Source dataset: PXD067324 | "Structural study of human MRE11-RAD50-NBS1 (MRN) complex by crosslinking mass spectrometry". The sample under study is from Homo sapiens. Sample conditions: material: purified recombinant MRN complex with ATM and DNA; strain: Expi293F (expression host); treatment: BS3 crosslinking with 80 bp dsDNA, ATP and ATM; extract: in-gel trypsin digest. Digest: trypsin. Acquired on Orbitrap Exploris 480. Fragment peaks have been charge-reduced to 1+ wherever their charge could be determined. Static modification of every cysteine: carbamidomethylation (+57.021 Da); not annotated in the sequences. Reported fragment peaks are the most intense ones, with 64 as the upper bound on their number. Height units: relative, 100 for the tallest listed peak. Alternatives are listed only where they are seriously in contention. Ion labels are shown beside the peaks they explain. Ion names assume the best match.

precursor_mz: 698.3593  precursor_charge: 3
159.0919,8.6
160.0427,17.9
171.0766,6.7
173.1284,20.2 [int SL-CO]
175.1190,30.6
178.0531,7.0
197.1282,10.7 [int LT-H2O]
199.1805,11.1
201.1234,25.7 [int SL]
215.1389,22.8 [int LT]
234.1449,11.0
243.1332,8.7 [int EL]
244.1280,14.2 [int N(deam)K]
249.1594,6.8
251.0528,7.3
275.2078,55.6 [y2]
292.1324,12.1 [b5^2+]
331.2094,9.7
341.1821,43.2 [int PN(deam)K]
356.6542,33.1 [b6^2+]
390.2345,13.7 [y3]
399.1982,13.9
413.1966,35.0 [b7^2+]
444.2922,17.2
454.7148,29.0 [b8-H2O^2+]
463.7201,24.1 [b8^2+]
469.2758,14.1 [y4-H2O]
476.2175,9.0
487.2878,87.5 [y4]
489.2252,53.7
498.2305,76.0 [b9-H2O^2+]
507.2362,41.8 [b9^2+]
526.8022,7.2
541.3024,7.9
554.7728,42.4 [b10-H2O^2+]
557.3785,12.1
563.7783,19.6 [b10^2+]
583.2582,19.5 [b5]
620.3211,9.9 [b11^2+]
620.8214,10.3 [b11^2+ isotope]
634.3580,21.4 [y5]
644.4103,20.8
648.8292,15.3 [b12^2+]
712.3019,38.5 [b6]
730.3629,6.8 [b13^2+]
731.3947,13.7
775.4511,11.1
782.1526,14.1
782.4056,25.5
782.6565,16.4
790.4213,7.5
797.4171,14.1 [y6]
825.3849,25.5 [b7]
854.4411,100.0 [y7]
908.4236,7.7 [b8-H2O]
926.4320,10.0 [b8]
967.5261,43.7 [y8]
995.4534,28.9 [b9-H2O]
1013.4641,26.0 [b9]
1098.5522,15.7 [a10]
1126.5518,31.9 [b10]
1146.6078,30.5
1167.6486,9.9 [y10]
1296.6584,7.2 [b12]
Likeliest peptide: SRHSDELTSLLGYFPN(deam)KK 0.75
Measured neutral mass: 2092.056 Da